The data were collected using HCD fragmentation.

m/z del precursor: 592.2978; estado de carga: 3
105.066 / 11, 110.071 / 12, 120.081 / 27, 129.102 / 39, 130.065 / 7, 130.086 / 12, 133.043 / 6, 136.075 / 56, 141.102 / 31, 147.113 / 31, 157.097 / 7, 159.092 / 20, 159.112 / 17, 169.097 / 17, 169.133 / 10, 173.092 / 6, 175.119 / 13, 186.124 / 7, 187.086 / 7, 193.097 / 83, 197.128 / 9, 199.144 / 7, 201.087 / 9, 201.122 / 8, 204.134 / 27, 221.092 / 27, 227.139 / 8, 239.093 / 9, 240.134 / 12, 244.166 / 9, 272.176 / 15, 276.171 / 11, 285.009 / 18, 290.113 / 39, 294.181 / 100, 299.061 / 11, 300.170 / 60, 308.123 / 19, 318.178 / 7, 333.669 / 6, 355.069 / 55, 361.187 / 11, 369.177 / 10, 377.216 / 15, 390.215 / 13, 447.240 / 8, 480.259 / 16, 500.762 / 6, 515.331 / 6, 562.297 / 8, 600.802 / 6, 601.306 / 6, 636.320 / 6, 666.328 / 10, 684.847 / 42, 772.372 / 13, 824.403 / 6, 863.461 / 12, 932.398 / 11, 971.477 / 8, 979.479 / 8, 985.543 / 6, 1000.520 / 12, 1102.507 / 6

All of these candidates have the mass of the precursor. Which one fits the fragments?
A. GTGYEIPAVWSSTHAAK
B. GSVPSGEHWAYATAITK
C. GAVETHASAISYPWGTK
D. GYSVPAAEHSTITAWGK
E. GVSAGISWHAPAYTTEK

Best fit: D
Count of matched b and y ions: 1 for A, 1 for B, 4 for C, 12 for D and 2 for E.

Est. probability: 99%
Labelled peaks: y1 147.113; y2 204.134; y3 390.215; y5 562.297; y8 863.461; y9 1000.520; y9++ 500.762; y11++ 600.802; y12++ 636.320; y13++ 684.847; b2 221.092; b3 308.123; y1-H2O 129.102; y1-NH3 130.086; y2-H2O 186.124; b3-H2O 290.113; a2 193.097; internal PAA 240.134; internal PAAE 369.177; Imm-H 110.071; Imm-Y 136.075; Imm-W 159.092; y11++ M+1 601.306